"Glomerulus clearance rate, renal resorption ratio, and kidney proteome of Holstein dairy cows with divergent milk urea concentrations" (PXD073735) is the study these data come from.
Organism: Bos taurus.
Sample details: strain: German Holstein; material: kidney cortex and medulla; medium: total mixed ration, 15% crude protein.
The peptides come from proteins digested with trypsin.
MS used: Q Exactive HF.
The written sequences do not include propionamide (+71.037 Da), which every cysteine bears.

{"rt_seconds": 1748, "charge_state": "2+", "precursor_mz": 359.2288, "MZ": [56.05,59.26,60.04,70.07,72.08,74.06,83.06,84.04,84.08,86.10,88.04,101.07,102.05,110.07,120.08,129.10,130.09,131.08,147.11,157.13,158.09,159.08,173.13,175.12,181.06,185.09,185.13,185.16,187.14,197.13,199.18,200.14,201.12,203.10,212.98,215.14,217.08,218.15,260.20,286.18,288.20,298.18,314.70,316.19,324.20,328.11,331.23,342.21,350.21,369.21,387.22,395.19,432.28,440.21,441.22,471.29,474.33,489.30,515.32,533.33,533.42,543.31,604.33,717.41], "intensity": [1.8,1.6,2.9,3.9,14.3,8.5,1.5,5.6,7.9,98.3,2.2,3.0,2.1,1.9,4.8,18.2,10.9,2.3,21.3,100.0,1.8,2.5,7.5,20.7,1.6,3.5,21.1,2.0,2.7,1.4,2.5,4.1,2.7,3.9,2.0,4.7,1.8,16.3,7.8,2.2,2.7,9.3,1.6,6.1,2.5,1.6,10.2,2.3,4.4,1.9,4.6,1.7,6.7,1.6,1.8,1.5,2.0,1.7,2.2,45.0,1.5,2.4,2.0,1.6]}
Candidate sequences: {"AITTLAK": "very strong, 99%"}
PTMs: none
Elemental formula: C32H60N8O10
Precursor mass error: -0.3 ppm
Share of listed intensity explained: 76%
Backbone bonds with an ion: 5 of 6
Precursor neutral mass: 716.443 Da
Interpreted peaks: 157.13 = a2, 86.10 = imm. L/I, 533.33 = y5, 147.11 = y1, 185.13 = b2, 129.10 = y1-H2O, 218.15 = y2, 130.09 = y1-NH3, 331.23 = y3, 298.18 = int(ITT-H2O), 74.06 = imm. T, 84.08 = imm. K-NH3, 432.28 = y4, 316.19 = int(ITT), 215.14 = int(IT), 387.22 = b4, 200.14 = y2-H2O, 203.10 = int(TT), 185.09 = int(TT-H2O), 187.14 = int(IT-CO), 201.12 = y2-NH3, 286.18 = b3, 515.32 = y5-H2O, 369.21 = b4-H2O, 314.70 = y6-H2O++, 197.13 = int(IT-H2O)